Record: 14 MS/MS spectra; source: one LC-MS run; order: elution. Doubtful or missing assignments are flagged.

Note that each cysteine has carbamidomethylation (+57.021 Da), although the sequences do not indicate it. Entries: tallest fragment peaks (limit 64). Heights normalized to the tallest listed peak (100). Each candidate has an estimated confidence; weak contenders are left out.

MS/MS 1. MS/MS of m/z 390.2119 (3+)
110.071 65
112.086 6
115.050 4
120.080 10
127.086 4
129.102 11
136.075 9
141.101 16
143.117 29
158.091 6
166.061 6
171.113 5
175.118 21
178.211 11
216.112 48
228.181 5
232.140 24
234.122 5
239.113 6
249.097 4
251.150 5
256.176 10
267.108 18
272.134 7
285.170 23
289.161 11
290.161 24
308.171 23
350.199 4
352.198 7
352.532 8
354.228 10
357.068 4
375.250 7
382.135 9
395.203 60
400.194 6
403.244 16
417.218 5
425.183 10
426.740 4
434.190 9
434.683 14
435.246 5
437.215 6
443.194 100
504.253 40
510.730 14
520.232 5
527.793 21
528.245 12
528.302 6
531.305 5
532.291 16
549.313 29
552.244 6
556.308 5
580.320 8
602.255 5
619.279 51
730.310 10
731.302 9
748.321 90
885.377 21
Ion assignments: y1 175.118; y2 232.140; y3 395.203; b2 256.176; b3 403.244; b4 532.291; y1-NH3 158.091; b2-NH3++ 120.080; a2 228.181; a3 375.250; imm(R-NH3) 112.086; imm(Y) 136.075
Candidates, best first:
  RVFEK[GG]YGR (confidence 99%)
Chemical formula: C52H81N17O14
Order not fixed by the main ion series: R1-V2
Likely interfering peptide: LGIHEDSQNR [z=3] - b2 171.113; y2 289.161; y3 417.218; y4 504.253; y5 619.279; y6 748.321; y7 885.377

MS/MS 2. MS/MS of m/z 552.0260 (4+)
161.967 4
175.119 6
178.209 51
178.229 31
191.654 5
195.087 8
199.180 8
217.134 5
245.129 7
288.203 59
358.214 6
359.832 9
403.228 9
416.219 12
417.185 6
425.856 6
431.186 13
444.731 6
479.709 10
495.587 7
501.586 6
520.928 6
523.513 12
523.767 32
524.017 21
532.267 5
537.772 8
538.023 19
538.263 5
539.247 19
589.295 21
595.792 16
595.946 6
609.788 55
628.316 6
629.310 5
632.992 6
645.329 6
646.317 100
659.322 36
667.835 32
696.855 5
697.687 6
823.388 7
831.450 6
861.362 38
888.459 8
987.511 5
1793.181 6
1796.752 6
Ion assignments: y1 175.119; y2 288.203; y3 403.228; y4 532.267; y5 589.295; y6 646.317; y7 888.459; y7++ 444.731; y8 987.511; y17++++ 537.772; b2 195.087; b7 861.362; b7++ 431.186; b8++ 479.709; b10++ 609.788; b11++ 659.322; internal-PF-CO 217.134; internal-PF 245.129; internal-PFL 358.214; y17++++ isotope 538.023
Candidates, best first:
  GHDEREHPFLVK[GG]GGEDLR (confidence 99%)
Chemical formula: C94H145N31O31
Taxon: Homo sapiens
Order not fixed by the main ion series: D3-H7, F9-L10

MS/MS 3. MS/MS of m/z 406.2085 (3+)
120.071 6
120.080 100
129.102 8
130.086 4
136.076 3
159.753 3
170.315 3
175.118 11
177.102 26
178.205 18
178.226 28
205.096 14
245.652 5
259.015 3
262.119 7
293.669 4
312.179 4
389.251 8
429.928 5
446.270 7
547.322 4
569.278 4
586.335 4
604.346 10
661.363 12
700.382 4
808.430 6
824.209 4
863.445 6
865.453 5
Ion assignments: y2 389.251; y3 446.270; y4 547.322; y5 604.346; y6 661.363; y7 808.430; y8 865.453; b2 205.096; y1-H2O 129.102; y1-NH3 130.086; y5-H2O 586.335; y5-H2O++ 293.669; a2 177.102; internal-GFG 262.119; imm(F) 120.080
Candidates, best first:
  FGFGFGGTGK[GG]K (confidence 99%)
Chemical formula: C57H81N15O15
Taxon: Homo sapiens
Order not fixed by the main ion series: F1-G2, K10-K11

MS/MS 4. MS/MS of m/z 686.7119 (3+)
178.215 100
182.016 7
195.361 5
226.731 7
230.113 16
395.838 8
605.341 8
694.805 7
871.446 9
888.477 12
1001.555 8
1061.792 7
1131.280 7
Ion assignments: y8 888.477; y9 1001.555; b2 230.113; b15++ 871.446
Candidates, best first:
  TQTVSINK[GG]AINTQEVAVK (confidence 60%)

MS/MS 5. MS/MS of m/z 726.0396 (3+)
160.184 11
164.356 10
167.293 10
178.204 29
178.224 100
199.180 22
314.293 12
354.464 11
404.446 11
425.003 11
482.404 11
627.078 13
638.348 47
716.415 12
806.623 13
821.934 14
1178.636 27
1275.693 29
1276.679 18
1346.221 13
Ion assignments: y4 716.415; y8 1178.636; y9 1275.693; y9++ 638.348; a2 199.180
Candidates, best first:
  LLSADGQSEPPYTTWK[GG]IR (confidence 60%)

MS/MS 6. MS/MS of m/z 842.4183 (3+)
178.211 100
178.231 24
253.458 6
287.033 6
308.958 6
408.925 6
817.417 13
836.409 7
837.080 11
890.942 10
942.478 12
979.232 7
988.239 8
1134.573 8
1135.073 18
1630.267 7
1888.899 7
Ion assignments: y14++ 817.417; y15++ 890.942; y19++ 1134.573; precursor-H2O+++ 836.409; y19++ isotope 1135.073
Candidates, best first:
  EQGSK[GG]TFMCTGRPGWLTVSLR (confidence 60%)

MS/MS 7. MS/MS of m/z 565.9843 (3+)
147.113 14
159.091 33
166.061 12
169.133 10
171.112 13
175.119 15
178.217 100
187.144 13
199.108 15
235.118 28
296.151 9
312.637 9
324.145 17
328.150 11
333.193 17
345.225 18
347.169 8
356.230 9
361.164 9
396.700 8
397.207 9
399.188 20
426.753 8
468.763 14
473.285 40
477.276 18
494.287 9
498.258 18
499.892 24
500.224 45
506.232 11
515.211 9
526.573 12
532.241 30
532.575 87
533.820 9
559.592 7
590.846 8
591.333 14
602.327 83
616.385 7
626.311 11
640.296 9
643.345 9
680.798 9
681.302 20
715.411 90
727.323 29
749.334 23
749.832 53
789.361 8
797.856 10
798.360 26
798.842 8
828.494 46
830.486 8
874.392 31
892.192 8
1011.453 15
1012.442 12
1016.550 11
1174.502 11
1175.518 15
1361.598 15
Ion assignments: y1 175.119; y3 345.225; y4 473.285; y5 602.327; y6 715.411; y7 828.494; b2 199.108; b3 328.150; b4 399.188; b5 498.258; b6 626.311; y9-H2O++ 590.846; y9-NH3++ 591.333; a2 171.112; internal-PEAV 397.207
Candidates, best first:
  TPEAVQK[GG]LLEQGLR (confidence 99%)
Chemical formula: C73H126N22O24
Taxon: Homo sapiens
Order not fixed by the main ion series: T1-P2, G12-L13
Likely interfering peptide: VPHWYHFSCFWK [z=3] - y1 147.113; y2 333.193; y4 640.296; y5 727.323; y6 874.392; y7 1011.453; b10 1361.598

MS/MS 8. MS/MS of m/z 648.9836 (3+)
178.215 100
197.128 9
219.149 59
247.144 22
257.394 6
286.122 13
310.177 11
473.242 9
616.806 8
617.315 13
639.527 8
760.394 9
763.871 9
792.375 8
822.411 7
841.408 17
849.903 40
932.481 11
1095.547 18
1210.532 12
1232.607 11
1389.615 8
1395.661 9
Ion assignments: y2 310.177; y3 473.242; y7 932.481; y8 1095.547; y9 1232.607; y9++ 616.806; y10 1395.661; y11++ 763.871; y13++ 849.903; b2 247.144; a2 219.149
Candidates, best first:
  FVATMYHYLQFAYYK (confidence 99%)
Chemical formula: C97H129N19O22S
Order not fixed by the main ion series: F1-V2, A3-T4, L9-A12, Y14-K15

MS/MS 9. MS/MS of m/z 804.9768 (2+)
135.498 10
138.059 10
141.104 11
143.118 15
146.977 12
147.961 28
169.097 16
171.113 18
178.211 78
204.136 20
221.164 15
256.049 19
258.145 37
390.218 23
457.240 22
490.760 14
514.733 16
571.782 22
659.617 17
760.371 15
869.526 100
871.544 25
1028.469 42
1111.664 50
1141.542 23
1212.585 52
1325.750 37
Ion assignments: y2 204.136; y3 390.218; y8 869.526; y9 1111.664; y11 1325.750; b2 171.113; a2 143.118; internal-DVK[GG] 457.240
Candidates, best first:
  GLIDVK[GG]PLGVIWGK (confidence 90%)
Chemical formula: C76H125N19O19
Taxon: Homo sapiens
Order not fixed by the main ion series: G1-L2, D4-V5, P7-I11, G13-K14

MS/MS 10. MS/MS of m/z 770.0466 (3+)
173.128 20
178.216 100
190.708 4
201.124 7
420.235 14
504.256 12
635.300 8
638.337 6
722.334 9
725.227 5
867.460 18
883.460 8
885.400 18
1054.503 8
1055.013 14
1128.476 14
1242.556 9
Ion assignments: y4 504.256; y5 635.300; y6 722.334; y7 885.400; y9 1128.476; y17++ 1054.503; b2 201.124; a2 173.128; y17++ isotope 1055.013
Candidates, best first:
  SLPELK[GG]DAVLDQYSMWGNK (confidence 90%)
Chemical formula: C102H158N26O33S
Taxon: Homo sapiens
Order not fixed by the main ion series: S1-L2, P3-L10, D11-Q12, W16-K19

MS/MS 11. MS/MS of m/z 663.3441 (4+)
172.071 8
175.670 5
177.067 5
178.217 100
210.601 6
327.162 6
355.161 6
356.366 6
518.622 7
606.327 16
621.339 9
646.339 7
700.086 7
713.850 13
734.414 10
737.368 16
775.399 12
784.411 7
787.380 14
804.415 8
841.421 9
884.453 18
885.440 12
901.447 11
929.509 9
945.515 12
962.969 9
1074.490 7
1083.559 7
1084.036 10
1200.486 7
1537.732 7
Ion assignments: y5 606.327; y6 737.368; y7 884.453; y14++ 841.421; b2 172.071; b9 1083.559; y13-H2O++ 775.399; b4-NH3 355.161
Candidates, best first:
  GNVTLK[GG]ELNARPMEVFMCSVLK (confidence 90%)
Chemical formula: C114H192N32O34S3
Taxon: Homo sapiens
Order not fixed by the main ion series: G1-N2, V3-L8, A10-V15, C18-K22

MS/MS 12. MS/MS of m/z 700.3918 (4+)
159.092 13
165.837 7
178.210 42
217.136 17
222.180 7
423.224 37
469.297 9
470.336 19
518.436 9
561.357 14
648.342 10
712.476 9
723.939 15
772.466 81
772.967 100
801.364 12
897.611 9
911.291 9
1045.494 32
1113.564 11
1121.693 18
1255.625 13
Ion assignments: y4 470.336; y5 712.476; y9++ 561.357; y12++ 723.939; y13++ 772.466; b8 1045.494; b10 1255.625; a2 217.136; internal-DPLP 423.224; imm(W) 159.092; y13++ isotope 772.967
Candidates, best first:
  MIWWANKDPLPPLDPQAIK[GG]PILK (confidence 90%)
Chemical formula: C133H208N32O32S
Taxon: Homo sapiens
Order not fixed by the main ion series: M1-D8, P9-L10, P12-D14, P15-I18, P20-K23

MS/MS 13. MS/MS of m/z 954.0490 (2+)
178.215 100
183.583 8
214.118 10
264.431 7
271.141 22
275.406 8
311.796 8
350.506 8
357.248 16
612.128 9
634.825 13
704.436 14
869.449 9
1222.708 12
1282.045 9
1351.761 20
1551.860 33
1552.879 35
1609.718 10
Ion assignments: y3 357.248; y6 704.436; y10 1222.708; y11 1351.761; y13 1551.860
Candidates, best first:
  IK[GG]SLEEIYLFSLPIK (confidence 90%)
Chemical formula: C91H147N19O25
Taxon: Homo sapiens
Order not fixed by the main ion series: I1-K2, S3-L4, E6-L9, F10-L12, P13-K15

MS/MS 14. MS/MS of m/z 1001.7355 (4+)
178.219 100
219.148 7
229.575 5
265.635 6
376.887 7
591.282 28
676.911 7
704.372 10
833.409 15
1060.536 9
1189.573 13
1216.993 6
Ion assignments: y5 591.282; y6 704.372; y7 833.409; b11 1060.536; b12 1189.573; a2 219.148
Candidates, best first:
  VFVGGLSPDTSEEQIK[GG]EYFGAFGEIENIELPMDTK (confidence 60%)

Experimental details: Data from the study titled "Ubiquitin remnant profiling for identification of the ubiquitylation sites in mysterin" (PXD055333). Biological source: Homo sapiens. Experimental condition: strain: HEK293T; material: cells; genotype: mysterin wild type overexpression; extract: K-ε-GG ubiquitin remnant peptide enrichment. Digestion of the proteins employed trypsin. Fragment spectra were generated by HCD and measured on Orbitrap Fusion Lumos.